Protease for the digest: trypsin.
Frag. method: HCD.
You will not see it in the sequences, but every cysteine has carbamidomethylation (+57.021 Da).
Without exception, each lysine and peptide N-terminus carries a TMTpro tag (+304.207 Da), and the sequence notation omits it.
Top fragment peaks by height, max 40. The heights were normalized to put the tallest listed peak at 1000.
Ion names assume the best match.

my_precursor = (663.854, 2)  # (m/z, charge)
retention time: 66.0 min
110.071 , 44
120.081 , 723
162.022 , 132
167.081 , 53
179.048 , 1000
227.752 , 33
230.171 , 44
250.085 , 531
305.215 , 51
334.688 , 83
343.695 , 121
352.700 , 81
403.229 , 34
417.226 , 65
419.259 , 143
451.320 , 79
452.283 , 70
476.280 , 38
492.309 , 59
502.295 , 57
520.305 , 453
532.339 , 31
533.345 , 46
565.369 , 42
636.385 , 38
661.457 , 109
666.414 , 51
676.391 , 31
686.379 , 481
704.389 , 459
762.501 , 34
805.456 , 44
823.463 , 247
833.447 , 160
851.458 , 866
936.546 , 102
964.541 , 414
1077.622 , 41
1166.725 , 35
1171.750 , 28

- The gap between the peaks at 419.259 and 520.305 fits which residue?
  The interval measures 101.046 and matches threonine (T), residue mass 101.048.

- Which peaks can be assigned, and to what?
    179.048 y1
  851.458 b5
  120.081 immonium F
  250.085 y2
  686.379 b4-H2O
  704.389 b4
  520.305 b2
  964.541 b6
  823.463 a5
  833.447 b5-H2O
  419.259 b1
  936.546 a6
  492.309 a2
  502.295 b2-H2O
  305.215 cleaved tag
  1077.622 b7
  676.391 a4

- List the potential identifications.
  NTPSFLIAC
Match confidence: 99%

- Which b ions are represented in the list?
  b1, b2, b4, b5, b6 and b7.

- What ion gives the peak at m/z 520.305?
  The peak at m/z 520.305 is b2: the first 2 residues (NT), charge 1+.